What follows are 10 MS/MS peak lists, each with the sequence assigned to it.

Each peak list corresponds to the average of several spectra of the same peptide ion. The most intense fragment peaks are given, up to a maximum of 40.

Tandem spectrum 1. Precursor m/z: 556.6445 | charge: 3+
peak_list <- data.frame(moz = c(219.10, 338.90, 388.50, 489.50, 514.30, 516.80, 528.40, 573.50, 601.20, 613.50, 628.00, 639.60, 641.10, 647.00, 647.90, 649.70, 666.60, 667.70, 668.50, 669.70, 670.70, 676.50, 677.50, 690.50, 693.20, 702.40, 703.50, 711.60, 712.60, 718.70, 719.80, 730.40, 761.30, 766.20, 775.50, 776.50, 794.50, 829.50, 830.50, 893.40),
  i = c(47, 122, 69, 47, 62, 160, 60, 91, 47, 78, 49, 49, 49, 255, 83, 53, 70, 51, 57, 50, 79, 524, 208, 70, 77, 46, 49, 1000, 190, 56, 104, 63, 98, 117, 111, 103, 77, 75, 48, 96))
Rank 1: M[Oxidation]VEFLSAVVPIRYK
Assignment confidence: very high
Lower-ranked matches: nothing close
Ion assignments: 676.50 y5 | 338.90 y5(2+) | 775.50 y6 | 516.80 y9(2+) | 573.50 y10(2+) | 647.00 y11(2+) | 711.60 y12(2+) | 794.50 b7 | 893.40 b8 | 219.10 a2 | 761.30 y13(2+) or b13(2+) | 677.50 y5+i

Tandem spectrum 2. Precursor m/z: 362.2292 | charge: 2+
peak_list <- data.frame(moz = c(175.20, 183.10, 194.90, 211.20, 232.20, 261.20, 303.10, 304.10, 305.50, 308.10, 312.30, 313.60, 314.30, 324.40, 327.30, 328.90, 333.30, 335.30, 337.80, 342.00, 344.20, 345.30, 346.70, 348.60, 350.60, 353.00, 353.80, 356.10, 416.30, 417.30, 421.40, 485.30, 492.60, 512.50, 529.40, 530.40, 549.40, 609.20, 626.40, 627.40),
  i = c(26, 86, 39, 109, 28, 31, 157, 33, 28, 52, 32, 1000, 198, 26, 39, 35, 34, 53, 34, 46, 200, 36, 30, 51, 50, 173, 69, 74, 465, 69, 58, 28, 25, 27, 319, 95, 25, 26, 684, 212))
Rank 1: PPLLAGR
Assignment confidence: very high
Lower-ranked matches: nothing close
Ion assignments: 175.20 y1 | 232.20 y2 | 303.10 y3 | 416.30 y4 | 529.40 y5 | 626.40 y6 | 313.60 y6(2+) | 308.10 b3 | 421.40 b4 | 549.40 b6 | 353.00 p-H2O(2+) | 417.30 y4+i | 530.40 y5+i | 627.40 y6+i

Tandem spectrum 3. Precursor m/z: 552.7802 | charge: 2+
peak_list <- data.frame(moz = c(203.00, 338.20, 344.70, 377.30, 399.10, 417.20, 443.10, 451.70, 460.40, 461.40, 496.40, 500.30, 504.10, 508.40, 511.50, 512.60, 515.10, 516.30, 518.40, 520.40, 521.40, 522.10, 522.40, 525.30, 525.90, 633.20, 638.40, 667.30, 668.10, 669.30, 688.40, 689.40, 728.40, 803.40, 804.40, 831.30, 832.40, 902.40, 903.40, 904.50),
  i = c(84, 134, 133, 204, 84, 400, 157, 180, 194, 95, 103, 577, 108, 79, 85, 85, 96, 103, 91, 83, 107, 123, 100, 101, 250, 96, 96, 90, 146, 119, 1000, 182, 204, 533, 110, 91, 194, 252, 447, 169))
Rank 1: SDVDPTITTR
Assignment confidence: high
Lower-ranked matches: nothing close
Ion assignments: 377.30 y3 | 688.40 y6 | 344.70 y6(2+) | 803.40 y7 | 203.00 b2 | 417.20 b4 | 728.40 b7 | 500.30 y9-H2O(2+) | 399.10 b4-H2O | 902.40 y8 or a9 | 689.40 y6+i | 804.40 y7+i

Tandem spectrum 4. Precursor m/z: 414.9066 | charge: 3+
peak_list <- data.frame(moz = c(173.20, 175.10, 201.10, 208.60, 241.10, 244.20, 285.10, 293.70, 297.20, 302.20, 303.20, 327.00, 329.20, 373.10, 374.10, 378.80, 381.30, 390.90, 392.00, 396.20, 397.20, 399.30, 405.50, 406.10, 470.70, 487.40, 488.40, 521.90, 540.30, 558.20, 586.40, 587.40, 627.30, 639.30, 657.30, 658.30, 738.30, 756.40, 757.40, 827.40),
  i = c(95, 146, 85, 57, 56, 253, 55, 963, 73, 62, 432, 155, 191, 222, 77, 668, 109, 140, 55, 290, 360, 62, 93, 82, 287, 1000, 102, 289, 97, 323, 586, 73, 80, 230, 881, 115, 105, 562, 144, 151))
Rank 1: SIEDLVVALQR
Assignment confidence: very high
Lower-ranked matches: nothing close
Ion assignments: 175.10 y1 | 303.20 y2 | 208.60 y3(2+) | 487.40 y4 | 244.20 y4(2+) | 586.40 y5 | 293.70 y5(2+) | 521.90 y9(2+) | 201.10 b2 | 558.20 b5 | 657.30 b6 | 329.20 b6(2+) | 756.40 b7 | 378.80 b7(2+) | 827.40 b8 | 470.70 b9(2+) | 399.30 y3-NH3 | 540.30 b5-H2O | 639.30 b6-H2O | 173.20 a2 | 302.20 a3 | 488.40 y4+i | 587.40 y5+i | 658.30 b6+i | 757.40 b7+i

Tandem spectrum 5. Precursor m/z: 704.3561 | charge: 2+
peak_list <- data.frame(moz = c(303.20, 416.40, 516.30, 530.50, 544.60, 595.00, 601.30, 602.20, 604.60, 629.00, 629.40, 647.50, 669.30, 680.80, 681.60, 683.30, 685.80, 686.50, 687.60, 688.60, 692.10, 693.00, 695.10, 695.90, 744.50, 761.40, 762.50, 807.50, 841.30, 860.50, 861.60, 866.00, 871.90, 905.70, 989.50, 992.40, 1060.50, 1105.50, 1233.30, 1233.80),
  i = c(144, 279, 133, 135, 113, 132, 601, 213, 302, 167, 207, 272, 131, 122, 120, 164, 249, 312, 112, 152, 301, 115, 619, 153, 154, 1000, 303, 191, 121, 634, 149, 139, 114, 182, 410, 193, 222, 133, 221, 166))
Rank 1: LSFAEVC[Carbamidomethyl]GQLQR
Assignment confidence: very high
Lower-ranked matches: nothing close
Ion assignments: 303.20 y2 | 416.40 y3 | 601.30 y5 | 761.40 y6 | 860.50 y7 | 989.50 y8 | 1060.50 y9 | 604.60 y10(2+) | 647.50 b6 | 807.50 b7 | 992.40 b9 | 1105.50 b10 | 1233.80 b11 | 629.40 b6-H2O | 695.10 p-H2O(2+) | 602.20 y5+i | 762.50 y6+i | 861.60 y7+i

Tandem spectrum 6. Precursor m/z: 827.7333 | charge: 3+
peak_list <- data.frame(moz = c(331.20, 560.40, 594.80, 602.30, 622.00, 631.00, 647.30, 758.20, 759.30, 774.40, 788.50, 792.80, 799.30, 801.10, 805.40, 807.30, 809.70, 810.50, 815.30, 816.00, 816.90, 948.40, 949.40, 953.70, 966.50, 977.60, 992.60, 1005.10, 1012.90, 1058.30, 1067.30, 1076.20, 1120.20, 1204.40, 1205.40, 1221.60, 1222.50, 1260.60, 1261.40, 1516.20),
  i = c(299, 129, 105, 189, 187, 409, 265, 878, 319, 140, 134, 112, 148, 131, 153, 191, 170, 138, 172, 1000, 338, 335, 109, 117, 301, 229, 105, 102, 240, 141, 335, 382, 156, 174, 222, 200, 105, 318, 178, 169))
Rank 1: QDTLASNHVPSAPSNESVSSAAPSK
Assignment confidence: high
Lower-ranked matches: nothing close
Ion assignments: 331.20 y3 | 560.40 y6 | 647.30 y7 | 1260.60 y13 | 631.00 y13(2+) | 758.20 y16(2+) | 1012.90 y21(2+) | 966.50 b9 | 1221.60 b12 | 1005.10 b20(2+) | 1076.20 b22(2+) | 622.00 y13-H2O(2+) | 948.40 b9-H2O | 602.30 b12-H2O(2+) | 816.00 b16-H2O(2+) | 1222.50 b12+i | 1261.40 y13+i

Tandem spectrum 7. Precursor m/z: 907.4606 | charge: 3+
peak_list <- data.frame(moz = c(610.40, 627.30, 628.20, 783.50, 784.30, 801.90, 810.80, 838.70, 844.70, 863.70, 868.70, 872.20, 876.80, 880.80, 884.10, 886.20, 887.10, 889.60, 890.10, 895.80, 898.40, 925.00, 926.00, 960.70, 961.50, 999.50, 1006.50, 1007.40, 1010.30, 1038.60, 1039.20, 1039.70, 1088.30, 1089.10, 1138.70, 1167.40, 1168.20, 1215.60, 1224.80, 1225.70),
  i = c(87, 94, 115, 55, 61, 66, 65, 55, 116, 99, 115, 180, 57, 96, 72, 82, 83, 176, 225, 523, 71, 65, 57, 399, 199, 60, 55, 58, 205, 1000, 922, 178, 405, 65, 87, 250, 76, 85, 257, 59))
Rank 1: NGTDGTVGVAIDAIGATAHPHTM[Oxidation]LGVTK
Assignment confidence: high
Lower-ranked matches: nothing close
Ion assignments: 999.50 y9 | 868.70 y17(2+) | 925.00 y18(2+) | 960.70 y19(2+) | 1010.30 y20(2+) | 1038.60 y21(2+) | 1088.30 y22(2+) | 1138.70 y23(2+) | 1167.40 y24(2+) | 1224.80 y25(2+) | 801.90 y16-H2O(2+) | 1215.60 y25-H2O(2+) | 627.30 b7-H2O | 628.20 b7-NH3 | 783.50 b9-H2O

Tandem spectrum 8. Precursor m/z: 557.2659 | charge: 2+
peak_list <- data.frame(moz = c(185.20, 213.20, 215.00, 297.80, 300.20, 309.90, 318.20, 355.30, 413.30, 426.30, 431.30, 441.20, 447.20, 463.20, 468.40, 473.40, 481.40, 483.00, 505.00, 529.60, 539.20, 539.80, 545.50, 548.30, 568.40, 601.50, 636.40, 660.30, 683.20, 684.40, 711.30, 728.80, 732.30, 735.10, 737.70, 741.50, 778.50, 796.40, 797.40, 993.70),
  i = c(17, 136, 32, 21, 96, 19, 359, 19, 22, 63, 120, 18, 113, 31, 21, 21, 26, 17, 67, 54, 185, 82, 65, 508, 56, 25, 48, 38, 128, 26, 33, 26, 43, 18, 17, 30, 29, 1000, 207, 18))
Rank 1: M[Oxidation]GHLLDLPDS
Assignment confidence: very high
Lower-ranked matches: nothing close
Ion assignments: 318.20 y3 | 431.30 y4 | 568.40 b5 | 683.20 b6 | 796.40 b7 | 447.20 b8(2+) | 300.20 y3-H2O | 413.30 y4-H2O | 778.50 b7-H2O | 548.30 p-H2O(2+) | 797.40 b7+i

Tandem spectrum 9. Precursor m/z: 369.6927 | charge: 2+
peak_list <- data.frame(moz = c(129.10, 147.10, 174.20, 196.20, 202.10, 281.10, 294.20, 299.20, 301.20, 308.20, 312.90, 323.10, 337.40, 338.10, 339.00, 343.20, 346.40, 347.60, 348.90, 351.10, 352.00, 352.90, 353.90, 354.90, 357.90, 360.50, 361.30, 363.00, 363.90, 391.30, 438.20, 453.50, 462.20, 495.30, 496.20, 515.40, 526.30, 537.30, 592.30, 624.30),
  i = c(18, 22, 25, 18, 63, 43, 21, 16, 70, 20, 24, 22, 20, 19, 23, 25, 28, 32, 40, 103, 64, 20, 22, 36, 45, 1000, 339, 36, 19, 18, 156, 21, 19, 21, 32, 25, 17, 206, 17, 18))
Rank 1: NSVSFGK
Assignment confidence: high
Lower-ranked matches: nothing close
Ion assignments: 147.10 y1 | 351.10 y3 | 438.20 y4 | 537.30 y5 | 202.10 b2 | 301.20 b3 | 592.30 b6 | 174.20 a2 | 360.50 p-H2O(2+)

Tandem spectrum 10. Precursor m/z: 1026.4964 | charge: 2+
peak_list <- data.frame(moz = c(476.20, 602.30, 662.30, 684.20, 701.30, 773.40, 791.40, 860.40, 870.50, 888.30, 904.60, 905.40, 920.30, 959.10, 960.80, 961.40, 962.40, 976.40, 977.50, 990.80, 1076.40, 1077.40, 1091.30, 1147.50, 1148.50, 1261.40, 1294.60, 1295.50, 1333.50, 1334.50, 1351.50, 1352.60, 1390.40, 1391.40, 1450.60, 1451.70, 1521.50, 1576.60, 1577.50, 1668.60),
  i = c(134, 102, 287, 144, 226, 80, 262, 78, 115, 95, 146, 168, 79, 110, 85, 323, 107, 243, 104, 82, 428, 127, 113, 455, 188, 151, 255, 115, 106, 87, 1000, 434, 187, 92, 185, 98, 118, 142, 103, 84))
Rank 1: NVVAM[Oxidation]AVGFADGLEWGGNTK
Assignment confidence: very high
Lower-ranked matches: nothing close
Ion assignments: 476.20 y5 | 662.30 y6 | 791.40 y7 | 961.40 y9 | 1076.40 y10 | 1147.50 y11 | 1294.60 y12 | 1351.50 y13 | 1450.60 y14 | 1668.60 y16 | 870.50 y17(2+) | 920.30 y18(2+) | 602.30 b6 | 701.30 b7 | 905.40 b9 | 976.40 b10 | 1091.30 b11 | 1148.50 b12 | 1576.60 b15 | 1333.50 y13-H2O | 684.20 b7-NH3 | 888.30 b9-NH3 | 962.40 y9+i | 977.50 b10+i | 1077.40 y10+i | 1295.50 y12+i | 1352.60 y13+i | 1451.70 y14+i | 1577.50 b15+i

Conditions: Organism: Schizosaccharomyces pombe. Ion dissociation was performed by CID. The fragment scans are low resolution (about ±0.5 m/z).